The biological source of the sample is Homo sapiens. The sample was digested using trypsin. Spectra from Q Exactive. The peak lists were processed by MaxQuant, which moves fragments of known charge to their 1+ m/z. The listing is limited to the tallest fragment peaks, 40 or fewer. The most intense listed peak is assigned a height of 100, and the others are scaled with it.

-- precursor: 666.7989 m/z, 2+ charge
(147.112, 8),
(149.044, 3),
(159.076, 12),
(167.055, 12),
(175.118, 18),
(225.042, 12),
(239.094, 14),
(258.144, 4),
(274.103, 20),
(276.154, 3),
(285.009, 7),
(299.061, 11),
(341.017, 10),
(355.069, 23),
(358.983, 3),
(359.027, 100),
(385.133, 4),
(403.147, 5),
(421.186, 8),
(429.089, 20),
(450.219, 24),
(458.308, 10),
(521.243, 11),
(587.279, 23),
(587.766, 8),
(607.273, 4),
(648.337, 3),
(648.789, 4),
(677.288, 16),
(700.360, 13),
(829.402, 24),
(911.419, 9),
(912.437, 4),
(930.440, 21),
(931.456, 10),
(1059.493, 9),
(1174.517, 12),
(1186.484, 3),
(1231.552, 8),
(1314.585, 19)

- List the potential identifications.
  {"TGDETELHSSEK": 0.99}

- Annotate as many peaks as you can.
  {"y1": 147.11, "y2": 276.15, "y4": 450.22, "y5": 587.28, "y6": 700.36, "y7": 829.40, "y8": 930.44, "y9": 1059.49, "y10": 1174.52, "y10 2+": 587.77, "y11": 1231.55, "b2": 159.08, "b3": 274.10, "b4": 403.15, "b11": 1186.48, "y2-H2O": 258.14, "y8-H2O": 912.44, "y9-H2O 2+": 521.24, "y11-H2O 2+": 607.27, "b4-H2O": 385.13}

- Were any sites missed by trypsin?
  Missed sites: 0.

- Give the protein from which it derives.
  Biorientation of chromosomes in cell division protein 1-like 1 (BOD1L1, Q8NFC6), residues 753 to 764.

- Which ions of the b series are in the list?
  b2, b3, b4 and b11.

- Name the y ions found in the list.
  y1, y2, y4, y5, y6, y7, y8, y9, y10 and y11.